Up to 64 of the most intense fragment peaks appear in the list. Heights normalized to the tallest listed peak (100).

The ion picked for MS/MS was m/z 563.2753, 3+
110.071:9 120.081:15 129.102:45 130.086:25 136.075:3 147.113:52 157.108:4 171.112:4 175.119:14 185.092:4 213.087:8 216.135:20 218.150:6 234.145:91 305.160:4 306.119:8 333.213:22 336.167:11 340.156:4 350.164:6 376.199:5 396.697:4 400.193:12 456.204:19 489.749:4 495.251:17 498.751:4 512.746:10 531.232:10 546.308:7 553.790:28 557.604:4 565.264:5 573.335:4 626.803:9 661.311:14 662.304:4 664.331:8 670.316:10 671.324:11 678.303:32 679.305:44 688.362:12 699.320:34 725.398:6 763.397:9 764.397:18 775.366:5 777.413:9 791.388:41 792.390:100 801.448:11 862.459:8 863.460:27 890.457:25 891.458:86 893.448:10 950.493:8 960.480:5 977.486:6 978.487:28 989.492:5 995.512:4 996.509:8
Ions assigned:
y1 +K: 147.11
y2 +A: 218.15
y5 +ESM: 565.26
y6 +V: 664.33
y7 +L: 777.41
y9 +PD: 989.49
y9++: 495.25
b5: 699.32
b5++: 350.16
b7++ +PD: 456.20
b8++ +L: 512.75
b10++ +VE: 626.80
b11++ +S: 670.32
y1-H2O: 129.10
y1-NH3: 130.09
b11-H2O++: 661.31
a5: 671.32
precursor-NH3+++: 557.60
imm H: 110.07
imm F: 120.08
Top hit: FREEHPDLVESMAK
Confidence in the match: very strong, 99%
Modifications: none; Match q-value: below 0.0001; Residues whose order the peaks leave open: F1-H5, P6-D7
Likely interfering peptide: RQDMFIVSK (2+, m/z 562.30): y2 234.15, y3 333.21, b3 400.19, b4 531.23, b5 678.30, b6 791.39, b7 890.46, b8 977.49

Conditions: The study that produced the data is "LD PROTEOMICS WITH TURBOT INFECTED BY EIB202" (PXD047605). The sample was taken from Scophthalmus maximus. Sample details: material: liver lipid droplets; time: 48 hours post-injection; treatment: PBS injection (control). The peptides result from digestion with trypsin. Peptides were fragmented with HCD and the spectra were recorded on Q Exactive HF.